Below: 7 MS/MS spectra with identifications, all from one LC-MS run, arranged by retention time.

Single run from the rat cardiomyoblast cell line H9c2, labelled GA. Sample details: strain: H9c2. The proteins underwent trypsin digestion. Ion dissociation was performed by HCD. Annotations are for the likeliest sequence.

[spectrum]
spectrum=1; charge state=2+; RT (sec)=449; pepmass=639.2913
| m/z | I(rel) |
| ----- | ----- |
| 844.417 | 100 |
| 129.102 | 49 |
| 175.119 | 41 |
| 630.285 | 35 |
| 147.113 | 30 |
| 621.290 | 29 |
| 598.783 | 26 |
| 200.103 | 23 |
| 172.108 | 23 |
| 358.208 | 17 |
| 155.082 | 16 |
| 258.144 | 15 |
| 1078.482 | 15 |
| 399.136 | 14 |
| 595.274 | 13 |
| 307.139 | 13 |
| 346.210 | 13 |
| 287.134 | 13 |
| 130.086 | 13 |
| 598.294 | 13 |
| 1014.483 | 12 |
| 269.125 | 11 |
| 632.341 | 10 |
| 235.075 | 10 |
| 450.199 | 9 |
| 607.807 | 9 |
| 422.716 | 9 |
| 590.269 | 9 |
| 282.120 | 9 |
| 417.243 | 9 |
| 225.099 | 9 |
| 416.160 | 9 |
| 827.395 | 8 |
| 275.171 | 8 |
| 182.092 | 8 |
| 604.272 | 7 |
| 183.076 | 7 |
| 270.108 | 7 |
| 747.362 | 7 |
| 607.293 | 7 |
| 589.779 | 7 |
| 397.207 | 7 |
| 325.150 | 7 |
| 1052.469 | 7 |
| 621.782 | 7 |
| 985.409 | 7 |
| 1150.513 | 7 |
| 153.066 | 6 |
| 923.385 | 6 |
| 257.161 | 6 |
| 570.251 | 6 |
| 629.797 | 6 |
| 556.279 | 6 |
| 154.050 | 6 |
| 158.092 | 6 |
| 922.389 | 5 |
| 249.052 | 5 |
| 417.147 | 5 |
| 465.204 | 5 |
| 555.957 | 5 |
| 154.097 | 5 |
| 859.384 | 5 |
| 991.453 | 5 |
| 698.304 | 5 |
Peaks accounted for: 147.113 [y1]; 275.171 [y2]; 346.210 [y3]; 417.243 [y4]; 632.341 [y6]; 747.362 [y7]; 844.417 [y8]; 422.716 [y8²⁺]; 991.453 [y9]; 1078.482 [y10]; 200.103 [b2]; 287.134 [b3]; 129.102 [y1-H2O]; 130.086 [y1-NH3]; 257.161 [y2-H2O]; 258.144 [y2-NH3]; 827.395 [y8-NH3]; 1014.483 [y10-CH4SO]; 182.092 [b2-H2O]; 183.076 [b2-NH3]; 269.125 [b3-H2O]; 270.108 [b3-NH3]; 416.160 [b4-H2O]; 417.147 [b4-NH3]; 985.409 [b10-H2O]; 172.108 [a2]; 607.293 [precursor-CH4SO²⁺]; 630.285 [precursor-H2O²⁺]; 235.075 [int SM[Oxidation]]; 570.251 [int PDNTAA]
Hits:
  QASM[Oxidation]PDNTAAQK (confidence 99%)
Bonds covered: 9 of 11 | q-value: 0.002 | Observed mass: 1276.568 Da

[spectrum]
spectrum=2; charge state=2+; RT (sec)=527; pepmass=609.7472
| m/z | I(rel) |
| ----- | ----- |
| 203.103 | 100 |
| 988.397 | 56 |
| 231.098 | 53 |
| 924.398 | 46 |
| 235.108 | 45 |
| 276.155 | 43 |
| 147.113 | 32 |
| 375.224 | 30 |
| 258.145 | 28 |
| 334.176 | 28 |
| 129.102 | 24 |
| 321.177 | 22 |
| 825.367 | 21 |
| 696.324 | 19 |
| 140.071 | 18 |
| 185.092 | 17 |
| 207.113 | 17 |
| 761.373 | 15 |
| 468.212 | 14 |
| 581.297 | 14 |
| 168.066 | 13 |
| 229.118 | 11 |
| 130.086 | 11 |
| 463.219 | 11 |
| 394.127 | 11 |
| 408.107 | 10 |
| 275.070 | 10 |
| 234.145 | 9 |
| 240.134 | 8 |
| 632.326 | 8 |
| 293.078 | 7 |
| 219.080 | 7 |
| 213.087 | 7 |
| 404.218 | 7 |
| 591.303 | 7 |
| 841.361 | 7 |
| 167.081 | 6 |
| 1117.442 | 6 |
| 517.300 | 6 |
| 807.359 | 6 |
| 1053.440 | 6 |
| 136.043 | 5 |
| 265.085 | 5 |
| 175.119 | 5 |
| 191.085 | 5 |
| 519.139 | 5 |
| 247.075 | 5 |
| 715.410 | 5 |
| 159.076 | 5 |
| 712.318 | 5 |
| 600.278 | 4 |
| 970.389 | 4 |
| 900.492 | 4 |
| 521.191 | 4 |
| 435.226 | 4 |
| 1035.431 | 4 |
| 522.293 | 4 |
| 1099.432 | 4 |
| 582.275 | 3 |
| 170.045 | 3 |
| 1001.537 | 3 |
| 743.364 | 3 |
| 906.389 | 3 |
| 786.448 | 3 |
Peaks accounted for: 147.113 [y1]; 234.145 [y2]; 321.177 [y3]; 468.212 [y4]; 581.297 [y5]; 696.324 [y6]; 825.367 [y7]; 988.397 [y8]; 1117.442 [y9]; 231.098 [b2]; 394.127 [b3]; 129.102 [y1-H2O]; 130.086 [y1-NH3]; 404.218 [y4-CH4SO]; 517.300 [y5-CH4SO]; 632.326 [y6-CH4SO]; 761.373 [y7-CH4SO]; 807.359 [y7-H2O]; 924.398 [y8-CH4SO]; 970.389 [y8-H2O]; 1053.440 [y9-CH4SO]; 1099.432 [y9-H2O]; 213.087 [b2-H2O]; 203.103 [a2]; 229.118 [int DL]; 265.085 [int EM[Dioxidation]-CO]; 275.070 [int EM[Dioxidation]-H2O]; 293.078 [int EM[Dioxidation]]; 408.107 [int M[Dioxidation]ED]; 521.191 [int M[Dioxidation]EDL]
Hits:
  TEM[Dioxidation]EDLM[Oxidation]SSK (confidence 90%)
Bonds covered: 9 of 9 | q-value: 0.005 | Observed mass: 1217.480 Da

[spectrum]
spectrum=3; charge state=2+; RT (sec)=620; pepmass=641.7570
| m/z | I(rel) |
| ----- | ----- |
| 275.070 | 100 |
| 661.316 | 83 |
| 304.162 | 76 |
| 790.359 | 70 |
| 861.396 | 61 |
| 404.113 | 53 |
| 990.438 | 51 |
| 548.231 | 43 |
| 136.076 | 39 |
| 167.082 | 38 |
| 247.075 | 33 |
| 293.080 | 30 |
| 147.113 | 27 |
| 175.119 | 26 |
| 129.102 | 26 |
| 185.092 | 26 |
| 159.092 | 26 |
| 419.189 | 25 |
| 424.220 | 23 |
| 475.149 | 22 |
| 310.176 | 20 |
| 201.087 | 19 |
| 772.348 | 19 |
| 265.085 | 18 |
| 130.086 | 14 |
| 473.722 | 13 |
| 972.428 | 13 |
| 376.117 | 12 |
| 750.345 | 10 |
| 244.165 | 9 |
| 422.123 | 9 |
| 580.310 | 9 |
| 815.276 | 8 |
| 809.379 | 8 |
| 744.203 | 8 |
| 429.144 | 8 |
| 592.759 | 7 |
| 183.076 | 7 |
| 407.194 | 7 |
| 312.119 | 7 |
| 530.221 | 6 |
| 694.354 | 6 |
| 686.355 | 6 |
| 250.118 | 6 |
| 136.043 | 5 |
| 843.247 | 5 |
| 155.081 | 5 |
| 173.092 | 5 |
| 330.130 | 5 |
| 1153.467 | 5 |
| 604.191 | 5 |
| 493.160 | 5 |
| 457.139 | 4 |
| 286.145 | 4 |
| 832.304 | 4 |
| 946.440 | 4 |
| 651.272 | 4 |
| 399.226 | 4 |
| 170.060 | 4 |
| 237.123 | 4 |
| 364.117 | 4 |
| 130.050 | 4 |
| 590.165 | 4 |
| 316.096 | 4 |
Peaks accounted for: 175.119 [y1]; 304.162 [y2]; 419.189 [y3]; 548.231 [y4]; 661.316 [y5]; 790.359 [y6]; 861.396 [y7]; 990.438 [y8]; 1153.467 [y9]; 293.080 [b2]; 422.123 [b3]; 493.160 [b4]; 530.221 [y4-H2O]; 772.348 [y6-H2O]; 972.428 [y8-H2O]; 275.070 [b2-H2O]; 404.113 [b3-H2O]; 475.149 [b4-H2O]; 604.191 [b5-H2O]; 265.085 [a2]; 173.092 [int EA-CO]; 183.076 [int EA-H2O]; 201.087 [int EA]; 312.119 [int EAE-H2O]; 330.130 [int EAE]; 364.117 [int M[Dioxidation]EA]
Hits:
  EM[Dioxidation]EAELEDER (confidence 90%)
Bonds covered: 9 of 9 | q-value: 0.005 | Observed mass: 1281.499 Da

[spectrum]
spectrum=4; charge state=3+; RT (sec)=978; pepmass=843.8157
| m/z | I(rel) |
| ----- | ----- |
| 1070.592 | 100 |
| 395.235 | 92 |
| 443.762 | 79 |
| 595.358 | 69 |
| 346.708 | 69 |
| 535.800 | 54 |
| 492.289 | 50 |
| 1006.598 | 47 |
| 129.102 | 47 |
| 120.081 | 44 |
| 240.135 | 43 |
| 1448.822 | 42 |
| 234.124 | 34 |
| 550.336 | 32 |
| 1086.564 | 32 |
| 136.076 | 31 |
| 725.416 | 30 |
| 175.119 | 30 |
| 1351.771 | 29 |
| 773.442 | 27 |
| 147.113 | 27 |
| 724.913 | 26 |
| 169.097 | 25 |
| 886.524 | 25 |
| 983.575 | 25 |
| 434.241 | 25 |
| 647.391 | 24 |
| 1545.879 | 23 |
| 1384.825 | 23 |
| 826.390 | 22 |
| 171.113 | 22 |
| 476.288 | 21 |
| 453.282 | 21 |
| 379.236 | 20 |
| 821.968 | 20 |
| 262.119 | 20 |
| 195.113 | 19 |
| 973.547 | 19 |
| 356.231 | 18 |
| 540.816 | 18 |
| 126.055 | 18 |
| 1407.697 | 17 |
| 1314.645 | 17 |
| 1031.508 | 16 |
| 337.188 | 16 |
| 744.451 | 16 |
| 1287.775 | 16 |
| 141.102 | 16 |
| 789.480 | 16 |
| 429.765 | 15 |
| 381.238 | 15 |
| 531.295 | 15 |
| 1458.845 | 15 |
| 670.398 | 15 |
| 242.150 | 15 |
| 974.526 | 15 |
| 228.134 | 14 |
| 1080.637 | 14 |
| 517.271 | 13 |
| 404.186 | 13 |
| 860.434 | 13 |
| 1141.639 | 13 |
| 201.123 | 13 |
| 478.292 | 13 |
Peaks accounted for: 147.113 [y1]; 973.547 [y8]; 1070.592 [y9]; 535.800 [y9²⁺]; 1141.639 [y10]; 1351.771 [y12]; 1448.822 [y13]; 724.913 [y13²⁺]; 1545.879 [y14]; 773.442 [y14²⁺]; 821.968 [y15²⁺]; 356.231 [b4]; 453.282 [b5]; 595.358 [b7]; 346.708 [b8²⁺]; 395.235 [b9²⁺]; 886.524 [b10]; 443.762 [b10²⁺]; 983.575 [b11]; 492.289 [b11²⁺]; 1080.637 [b12]; 540.816 [b12²⁺]; 1458.845 [b16]; 129.102 [y1-H2O]; 1006.598 [y9-CH4SO]; 1287.775 [y12-CH4SO]; 1384.825 [y13-CH4SO]; 240.135 [b3-NH3]; 120.081 [b3-H2O²⁺]; 141.102 [int PA-CO]; 169.097 [int PA]; 195.113 [int PP]; 228.134 [int NL]; 337.188 [int PAAP]; 379.236 [int PPLA]; 434.241 [int PAAPP]; 476.288 [int PPPLA]; 531.295 [int PAAPPP]; 725.416 [y13²⁺ M+1]
Hits:
  KAGVPAAPPPPPPPLAPPLIM[Oxidation]ENLK at M+1 (confidence 90%)
  KAGVPAAPPPPPPPLAPP[Oxidation]LIMENLK at M+1 (confidence 5%)
The peaks do not settle the modification site.
Bonds covered: 13 of 24 | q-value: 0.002 | Observed mass: 2528.425 Da (M+1 peak)

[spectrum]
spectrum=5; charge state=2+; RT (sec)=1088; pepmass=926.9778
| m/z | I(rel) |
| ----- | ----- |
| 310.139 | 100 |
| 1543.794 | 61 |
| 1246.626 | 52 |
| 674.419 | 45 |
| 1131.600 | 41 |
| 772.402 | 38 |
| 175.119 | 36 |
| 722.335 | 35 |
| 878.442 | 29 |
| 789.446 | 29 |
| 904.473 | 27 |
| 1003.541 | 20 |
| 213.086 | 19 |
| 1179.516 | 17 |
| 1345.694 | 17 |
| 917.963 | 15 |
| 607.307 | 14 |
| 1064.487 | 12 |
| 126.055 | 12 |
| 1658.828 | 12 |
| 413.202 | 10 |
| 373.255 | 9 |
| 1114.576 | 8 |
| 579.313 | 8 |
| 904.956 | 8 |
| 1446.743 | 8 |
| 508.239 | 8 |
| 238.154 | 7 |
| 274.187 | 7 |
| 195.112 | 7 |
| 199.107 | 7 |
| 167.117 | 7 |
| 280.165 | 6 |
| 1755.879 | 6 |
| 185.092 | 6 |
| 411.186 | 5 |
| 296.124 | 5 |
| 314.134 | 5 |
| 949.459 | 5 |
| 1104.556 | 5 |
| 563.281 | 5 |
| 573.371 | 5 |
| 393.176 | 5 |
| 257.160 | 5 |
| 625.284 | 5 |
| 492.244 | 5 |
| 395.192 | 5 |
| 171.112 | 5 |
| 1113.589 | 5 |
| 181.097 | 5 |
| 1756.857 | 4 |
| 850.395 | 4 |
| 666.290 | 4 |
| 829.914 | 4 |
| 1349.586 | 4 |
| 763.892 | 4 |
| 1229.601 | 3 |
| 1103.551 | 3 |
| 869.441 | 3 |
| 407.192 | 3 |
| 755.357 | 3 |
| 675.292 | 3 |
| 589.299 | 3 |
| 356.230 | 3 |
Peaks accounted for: 175.119 [y1]; 274.187 [y2]; 373.255 [y3]; 573.371 [y5]; 674.419 [y6]; 789.446 [y7]; 904.473 [y8]; 1003.541 [y9]; 1131.600 [y10]; 1246.626 [y11]; 1345.694 [y12]; 1446.743 [y13]; 1543.794 [y14]; 772.402 [y14²⁺]; 1658.828 [y15]; 829.914 [y15²⁺]; 1755.879 [y16]; 878.442 [y16²⁺]; 195.112 [b2]; 310.139 [b3]; 407.192 [b4]; 508.239 [b5]; 607.307 [b6]; 722.335 [b7]; 850.395 [b8]; 949.459 [b9]; 1064.487 [b10]; 1179.516 [b11]; 257.160 [y2-NH3]; 356.230 [y3-NH3]; 1113.589 [y10-H2O]; 1114.576 [y10-NH3]; 1229.601 [y11-NH3]; 763.892 [y14-NH3²⁺]; 869.441 [y16-H2O²⁺]; 589.299 [b6-H2O]; 1349.586 [b13-H2O]; 167.117 [a2]; 579.313 [a6]; 917.963 [precursor-H2O²⁺]; 171.112 [int PT-CO]; 181.097 [int PT-H2O]; 185.092 [int PD-CO]; 199.107 [int PT]; 213.086 [int PD]; 296.124 [int DPT-H2O]; 314.134 [int DPT]; 411.186 [int PDPT]; 413.202 [int DPTV]; 625.284 [int PDPTVD]
Hits:
  PPDPTVDQVDDTSIVVR (confidence 90%)
Bonds covered: 15 of 16 | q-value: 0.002 | Observed mass: 1851.941 Da

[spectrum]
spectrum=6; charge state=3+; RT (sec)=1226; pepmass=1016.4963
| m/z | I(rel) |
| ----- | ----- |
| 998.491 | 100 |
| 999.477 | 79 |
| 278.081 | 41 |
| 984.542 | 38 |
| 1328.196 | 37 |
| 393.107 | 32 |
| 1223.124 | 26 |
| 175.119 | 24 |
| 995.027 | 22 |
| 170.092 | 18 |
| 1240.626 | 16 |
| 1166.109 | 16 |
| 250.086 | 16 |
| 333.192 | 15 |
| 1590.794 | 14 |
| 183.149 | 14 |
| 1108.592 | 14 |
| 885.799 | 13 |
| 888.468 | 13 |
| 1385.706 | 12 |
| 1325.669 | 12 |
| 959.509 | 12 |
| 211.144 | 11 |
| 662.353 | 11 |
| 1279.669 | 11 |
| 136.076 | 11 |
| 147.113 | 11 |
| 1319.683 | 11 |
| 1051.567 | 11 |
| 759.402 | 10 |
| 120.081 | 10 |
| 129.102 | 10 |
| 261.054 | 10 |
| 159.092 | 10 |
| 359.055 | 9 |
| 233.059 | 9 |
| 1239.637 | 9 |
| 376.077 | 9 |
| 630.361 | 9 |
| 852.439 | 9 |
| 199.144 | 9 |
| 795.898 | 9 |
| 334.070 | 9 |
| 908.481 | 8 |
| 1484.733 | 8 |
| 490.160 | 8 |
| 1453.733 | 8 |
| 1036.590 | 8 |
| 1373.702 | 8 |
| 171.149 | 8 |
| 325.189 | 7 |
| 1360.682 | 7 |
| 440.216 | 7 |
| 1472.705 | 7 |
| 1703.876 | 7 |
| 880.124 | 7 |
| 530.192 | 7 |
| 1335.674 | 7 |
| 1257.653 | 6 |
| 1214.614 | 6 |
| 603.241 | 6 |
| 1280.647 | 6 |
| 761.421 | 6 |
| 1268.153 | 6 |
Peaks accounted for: 147.113 [y1]; 333.192 [y2]; 662.353 [y5]; 761.421 [y6]; 908.481 [y7]; 1036.590 [y8]; 1325.669 [y11]; 1453.733 [y12]; 1590.794 [y13]; 795.898 [y13²⁺]; 1703.876 [y14]; 852.439 [y14²⁺]; 959.509 [y16²⁺]; 995.027 [y17²⁺]; 1051.567 [y18²⁺]; 1108.592 [y19²⁺]; 1166.109 [y20²⁺]; 1223.124 [y21²⁺]; 1279.669 [y22²⁺]; 1328.196 [y23²⁺]; 885.799 [y23³⁺]; 1385.706 [y24²⁺]; 278.081 [b2]; 393.107 [b3]; 490.160 [b4]; 603.241 [b5]; 129.102 [y1-H2O]; 1214.614 [y21-NH3²⁺]; 1319.683 [y23-NH3²⁺]; 261.054 [b2-NH3]; 376.077 [b3-NH3]; 250.086 [a2]; 183.149 [int PL-CO]; 211.144 [int PL]; 325.189 [int PLN]; 440.216 [int DPLN]; 120.081 [imm F]; 159.092 [imm W]
Hits:
  NM[Dioxidation]DPLNDNIATLLHQSSDKFVSELWK (confidence 90%)
Bonds covered: 19 of 25 | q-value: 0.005 | Observed mass: 3046.467 Da

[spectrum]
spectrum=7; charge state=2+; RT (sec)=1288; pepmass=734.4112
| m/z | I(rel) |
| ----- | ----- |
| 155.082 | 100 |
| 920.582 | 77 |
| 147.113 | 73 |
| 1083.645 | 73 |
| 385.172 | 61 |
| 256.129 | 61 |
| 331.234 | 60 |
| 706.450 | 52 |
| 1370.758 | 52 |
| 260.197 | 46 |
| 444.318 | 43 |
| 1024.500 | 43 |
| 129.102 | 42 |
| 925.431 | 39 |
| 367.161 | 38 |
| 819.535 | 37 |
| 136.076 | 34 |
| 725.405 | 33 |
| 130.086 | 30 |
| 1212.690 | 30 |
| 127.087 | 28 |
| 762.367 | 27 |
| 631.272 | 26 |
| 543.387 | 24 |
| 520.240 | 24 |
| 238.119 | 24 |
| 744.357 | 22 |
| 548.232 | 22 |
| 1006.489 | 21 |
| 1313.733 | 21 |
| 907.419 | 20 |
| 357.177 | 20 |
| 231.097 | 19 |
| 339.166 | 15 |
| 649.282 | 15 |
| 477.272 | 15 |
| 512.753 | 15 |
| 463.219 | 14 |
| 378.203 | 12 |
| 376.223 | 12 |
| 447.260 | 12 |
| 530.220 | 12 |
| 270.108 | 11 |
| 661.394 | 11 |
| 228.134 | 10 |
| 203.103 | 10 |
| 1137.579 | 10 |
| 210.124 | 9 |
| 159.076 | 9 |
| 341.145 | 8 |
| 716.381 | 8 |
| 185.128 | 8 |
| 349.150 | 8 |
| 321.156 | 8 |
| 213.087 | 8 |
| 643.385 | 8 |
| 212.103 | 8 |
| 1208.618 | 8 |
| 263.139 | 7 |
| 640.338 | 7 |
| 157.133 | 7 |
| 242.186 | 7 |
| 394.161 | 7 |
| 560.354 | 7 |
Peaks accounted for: 147.113 [y1]; 260.197 [y2]; 331.234 [y3]; 444.318 [y4]; 543.387 [y5]; 706.450 [y6]; 819.535 [y7]; 920.582 [y8]; 1083.645 [y9]; 1212.690 [y10]; 1313.733 [y11]; 1370.758 [y12]; 155.082 [b2]; 256.129 [b3]; 385.172 [b4]; 548.232 [b5]; 649.282 [b6]; 762.367 [b7]; 925.431 [b8]; 1024.500 [b9]; 1137.579 [b10]; 1208.618 [b11]; 129.102 [y1-H2O]; 130.086 [y1-NH3]; 242.186 [y2-H2O]; 238.119 [b3-H2O]; 367.161 [b4-H2O]; 530.220 [b5-H2O]; 631.272 [b6-H2O]; 744.357 [b7-H2O]; 907.419 [b8-H2O]; 1006.489 [b9-H2O]; 127.087 [a2]; 228.134 [a3]; 357.177 [a4]; 520.240 [a5]; 725.405 [precursor-H2O²⁺]; 157.133 [int IA-CO]; 159.076 [int GT]; 185.128 [int IA]; 203.103 [int TE-CO]; 213.087 [int TE-H2O]; 231.097 [int TE]; 263.139 [int YV]; 376.223 [int IYV]; 378.203 [int YTI]; 394.161 [int TEY]; 447.260 [int YVIA]; 477.272 [int TIYV]; 136.076 [imm Y]
Hits:
  PGTEYTIYVIALK (confidence 99%)
Bonds covered: 12 of 12 | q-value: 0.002 | Observed mass: 1466.808 Da